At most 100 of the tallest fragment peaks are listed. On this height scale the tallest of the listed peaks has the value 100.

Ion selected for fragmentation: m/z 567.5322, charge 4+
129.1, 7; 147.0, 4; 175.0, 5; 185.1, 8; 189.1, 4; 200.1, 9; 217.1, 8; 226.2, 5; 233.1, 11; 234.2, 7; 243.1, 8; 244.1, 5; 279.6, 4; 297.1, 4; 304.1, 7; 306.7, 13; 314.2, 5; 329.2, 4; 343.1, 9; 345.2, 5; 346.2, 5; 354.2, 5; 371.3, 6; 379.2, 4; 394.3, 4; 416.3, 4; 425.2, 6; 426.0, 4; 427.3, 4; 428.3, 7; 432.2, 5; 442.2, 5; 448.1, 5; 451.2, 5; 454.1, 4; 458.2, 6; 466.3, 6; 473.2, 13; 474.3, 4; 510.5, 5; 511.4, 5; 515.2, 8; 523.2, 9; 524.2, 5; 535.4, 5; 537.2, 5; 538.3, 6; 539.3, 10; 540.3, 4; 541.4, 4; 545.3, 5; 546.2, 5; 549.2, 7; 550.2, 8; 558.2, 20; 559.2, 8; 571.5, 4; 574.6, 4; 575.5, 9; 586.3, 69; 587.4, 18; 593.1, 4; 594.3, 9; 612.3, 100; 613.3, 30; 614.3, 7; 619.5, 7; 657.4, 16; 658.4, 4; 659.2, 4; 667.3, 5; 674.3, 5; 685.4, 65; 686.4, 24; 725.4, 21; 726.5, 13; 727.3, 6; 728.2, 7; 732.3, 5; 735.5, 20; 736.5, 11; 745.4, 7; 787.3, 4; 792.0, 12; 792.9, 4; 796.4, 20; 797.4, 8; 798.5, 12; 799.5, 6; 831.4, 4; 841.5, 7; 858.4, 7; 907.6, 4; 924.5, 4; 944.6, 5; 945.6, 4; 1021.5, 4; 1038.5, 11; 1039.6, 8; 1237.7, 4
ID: KDDGGIVICEAQNQALPSGHSK
Match confidence: very high, 99%
Modified residues: none | Chemical formula: C94H155N29O34S | Calculated monoisotopic mass: 2266.1012 Da | Intensity explained: 60% | Bonds covered: 15 of 21 | Source protein: Cell adhesion molecule 4 (Cadm4, Q8R464) | Residues: 191-212 | Species: Mus musculus | Observed mass: 2266.100 Da | Residues whose order the peaks leave open: K1-G4, C9-E10, A11-Q12, H20-S21
Fragment matches:
y(1): 147.0
y(3): 371.3
y(4): 428.3
y(5): 515.2
y(6): 612.3
y(6)++: 306.7
y(7): 725.4
y(8): 796.4
y(9): 924.5
y(10): 1038.5
y(12): 1237.7
y(12)++: 619.5
y(14)++: 735.5
y(15)++: 792.0
y(16)++: 841.5
b(4): 416.3
b(5): 473.2
b(6): 586.3
b(7): 685.4
b(7)++: 343.1
b(8): 798.5
y(1)-H2O: 129.1
y(6)-H2O: 594.3
y(10)-NH3: 1021.5
b(2)-H2O: 226.2
a(6): 558.2
a(7): 657.4
b(5) 13C: 474.3
b(6) 13C: 587.4
y(6) 13C: 613.3
b(7) 13C: 686.4
y(8) 13C: 797.4
b(8) 13C: 799.5
y(10) 13C: 1039.6

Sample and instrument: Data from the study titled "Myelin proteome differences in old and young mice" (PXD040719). Sample species: Mus musculus. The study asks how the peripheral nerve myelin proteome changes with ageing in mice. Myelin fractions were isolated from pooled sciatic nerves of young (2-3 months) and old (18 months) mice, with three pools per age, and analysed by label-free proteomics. Sample conditions: strain: C57BL/6J; material: sciatic nerve myelin fraction (pooled nerves); extract: myelin isolated by sucrose gradient ultracentrifugation. Proteolytic enzyme: trypsin. MS instrument: Orbitrap Fusion Lumos | fragmentation: HCD. Low-resolution MS/MS; allow 0.5 m/z on fragment masses.